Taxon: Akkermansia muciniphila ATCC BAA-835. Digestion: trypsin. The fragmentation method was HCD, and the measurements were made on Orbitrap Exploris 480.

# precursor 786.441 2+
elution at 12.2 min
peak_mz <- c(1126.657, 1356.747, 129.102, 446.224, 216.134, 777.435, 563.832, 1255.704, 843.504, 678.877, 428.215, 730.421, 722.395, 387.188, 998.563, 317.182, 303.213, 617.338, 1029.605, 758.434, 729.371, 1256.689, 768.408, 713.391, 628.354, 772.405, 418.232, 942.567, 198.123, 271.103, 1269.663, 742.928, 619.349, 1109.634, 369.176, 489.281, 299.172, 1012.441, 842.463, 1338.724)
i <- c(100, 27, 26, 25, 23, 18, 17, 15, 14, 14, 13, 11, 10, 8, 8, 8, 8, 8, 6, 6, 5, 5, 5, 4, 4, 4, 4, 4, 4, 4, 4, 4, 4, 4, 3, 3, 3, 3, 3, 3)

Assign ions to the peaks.
129.10 y1-H2O; 198.12 b2-H2O; 216.13 b2; 299.17 b3-H2O; 303.21 y2; 317.18 b3; 418.23 a4; 428.22 b4-H2O; 446.22 b4; 489.28 y4; 563.83 y10^2; 617.34 y5; 619.35 y11-H2O^2; 628.35 y11^2; 678.88 y12^2; 713.39 b13^2; 729.37 b7; 730.42 y6; 742.93 y13^2; 777.44 p-H2O^2; 842.46 b8; 843.50 y7; 942.57 y8; 1029.61 y9; 1109.63 y10-NH3; 1126.66 y10; 1255.70 y11; 1269.66 b12; 1356.75 y12

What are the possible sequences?
SKTEPSVIIQADRK, secure

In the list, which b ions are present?
b2, b3, b4, b7, b8, b12 and b13.

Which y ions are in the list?
y2, y4, y5, y6, y7, y8, y9, y10, y11, y12 and y13.